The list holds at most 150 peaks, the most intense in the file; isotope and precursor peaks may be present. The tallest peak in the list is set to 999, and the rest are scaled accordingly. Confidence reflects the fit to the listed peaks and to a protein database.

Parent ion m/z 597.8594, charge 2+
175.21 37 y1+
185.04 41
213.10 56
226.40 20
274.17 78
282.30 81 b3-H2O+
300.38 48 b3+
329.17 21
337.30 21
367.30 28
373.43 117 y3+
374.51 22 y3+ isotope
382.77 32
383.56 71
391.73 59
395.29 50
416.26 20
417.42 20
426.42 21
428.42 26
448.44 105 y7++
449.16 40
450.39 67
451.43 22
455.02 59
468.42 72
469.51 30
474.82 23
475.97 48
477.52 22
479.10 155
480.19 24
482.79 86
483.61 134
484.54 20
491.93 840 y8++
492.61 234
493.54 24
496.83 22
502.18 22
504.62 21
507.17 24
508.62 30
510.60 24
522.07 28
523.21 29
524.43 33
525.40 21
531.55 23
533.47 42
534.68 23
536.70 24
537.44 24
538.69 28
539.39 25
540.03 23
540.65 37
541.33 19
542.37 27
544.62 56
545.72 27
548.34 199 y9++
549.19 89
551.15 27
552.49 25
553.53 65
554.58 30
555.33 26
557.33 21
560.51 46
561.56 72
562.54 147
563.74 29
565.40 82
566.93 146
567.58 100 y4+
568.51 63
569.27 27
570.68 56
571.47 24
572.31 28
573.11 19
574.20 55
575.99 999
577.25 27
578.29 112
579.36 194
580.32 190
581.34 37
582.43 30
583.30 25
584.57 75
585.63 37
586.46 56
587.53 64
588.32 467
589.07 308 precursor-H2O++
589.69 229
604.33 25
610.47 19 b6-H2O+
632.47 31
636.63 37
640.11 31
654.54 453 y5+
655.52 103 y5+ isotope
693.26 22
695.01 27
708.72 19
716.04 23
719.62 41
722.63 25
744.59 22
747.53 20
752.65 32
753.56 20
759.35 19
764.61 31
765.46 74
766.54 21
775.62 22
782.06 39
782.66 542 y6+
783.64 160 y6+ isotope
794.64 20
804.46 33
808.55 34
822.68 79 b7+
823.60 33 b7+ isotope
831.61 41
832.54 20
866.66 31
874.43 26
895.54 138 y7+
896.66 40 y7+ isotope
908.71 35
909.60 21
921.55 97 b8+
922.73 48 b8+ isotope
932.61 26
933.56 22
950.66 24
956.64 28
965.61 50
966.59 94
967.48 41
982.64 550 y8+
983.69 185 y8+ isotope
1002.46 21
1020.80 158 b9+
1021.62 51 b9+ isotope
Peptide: VLSIQSH(+57.02)VVR
Assignment confidence: good, 90%
PTMs: carbamidomethylation on H7 | Precursor error: +13.5 ppm | Source protein: Pyridoxal kinase (Pdxk, Q8K183) | Position in protein: 7-16 | Order not shown by the fragments: none

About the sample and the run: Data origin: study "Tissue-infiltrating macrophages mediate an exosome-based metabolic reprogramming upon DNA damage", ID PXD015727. Source organism: Mus musculus. Experimental condition: run type: fraction series; material: bone marrow-derived macrophage conditioned medium; medium: serum-free medium; time: 24 hours culture; extract: SDS-PAGE gel slices, in-gel trypsin digest. Protein cleavage by trypsin. MS instrument: LTQ Orbitrap. Fragment masses are of low resolution, good to about 0.5 m/z.